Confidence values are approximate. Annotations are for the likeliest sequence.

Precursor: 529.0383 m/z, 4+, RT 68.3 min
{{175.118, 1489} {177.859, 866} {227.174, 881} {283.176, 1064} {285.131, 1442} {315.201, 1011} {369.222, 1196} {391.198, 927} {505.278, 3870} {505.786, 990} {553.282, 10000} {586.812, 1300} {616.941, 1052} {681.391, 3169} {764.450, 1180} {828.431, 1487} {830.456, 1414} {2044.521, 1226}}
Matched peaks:
- 175.118: y1
- 283.176: int(KPG)
- 391.198: int(IYGG)
- 505.278: y10 2+
- 553.282: y5
- 586.812: y11 2+
- 681.391: b6
- 828.431: b7
Top candidate: LNRPSLM[Oxidation]IYGGTIKPGHSR
Match confidence: 0.90
Chemical formula: C92H153N29O26S | Intensity explained: 67% | Protein: dihydroxy-acid dehydratase (CHLRE_03g206600v5, A8IX80) | Residues: 181-199 | Residues the ladder does not order: L1-L6, G10-K14, P15-S18

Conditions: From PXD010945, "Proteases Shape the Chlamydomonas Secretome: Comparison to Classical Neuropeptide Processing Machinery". Sample: Chlamydomonas reinhardtii. Recorded for this sample: material: soluble secretome of mating gametes; extract: SDS-PAGE gel slice, tryptic digest. Digest: trypsin. These spectra were measured on Orbitrap Fusion.